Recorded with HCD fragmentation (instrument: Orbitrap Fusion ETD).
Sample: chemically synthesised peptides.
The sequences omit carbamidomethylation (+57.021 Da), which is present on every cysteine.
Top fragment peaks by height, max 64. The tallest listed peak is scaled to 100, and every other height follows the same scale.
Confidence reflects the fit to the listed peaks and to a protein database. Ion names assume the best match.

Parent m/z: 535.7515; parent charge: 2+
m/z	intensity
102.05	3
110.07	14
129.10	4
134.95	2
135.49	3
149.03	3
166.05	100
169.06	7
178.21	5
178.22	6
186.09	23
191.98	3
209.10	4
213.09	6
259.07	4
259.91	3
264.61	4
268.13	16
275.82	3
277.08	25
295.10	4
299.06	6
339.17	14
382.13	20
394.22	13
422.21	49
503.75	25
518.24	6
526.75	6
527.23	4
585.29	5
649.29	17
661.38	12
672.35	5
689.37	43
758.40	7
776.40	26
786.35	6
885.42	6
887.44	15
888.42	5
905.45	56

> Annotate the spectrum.
imm E at 102.05; imm H at 110.07; y1 at 166.05; b2-NH3 at 169.06; b2 at 186.09; b3-NH3 at 268.13; y2-H2O at 277.08; y2 at 295.10; y3 at 382.13; a4 at 394.22; b4 at 422.21; precursor-CH4SO^2+ at 503.75; precursor-H2O^2+ at 526.75; precursor-NH3^2+ at 527.23; y6 at 649.29; a7 at 661.38; b7-NH3 at 672.35; b7 at 689.37; b8-H2O at 758.40; b8 at 776.40; y7 at 786.35; y8 at 885.42; b9-H2O at 887.44; b9-NH3 at 888.42; b9 at 905.45

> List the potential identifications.
GQVHPGISEM(ox), probability 0.99

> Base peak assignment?
m/z 166.05 represents y1, namely the last residue (M), charge 1+.

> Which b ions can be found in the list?
b2, b4, b7, b8 and b9.

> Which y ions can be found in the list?
y1, y2, y3, y6, y7 and y8.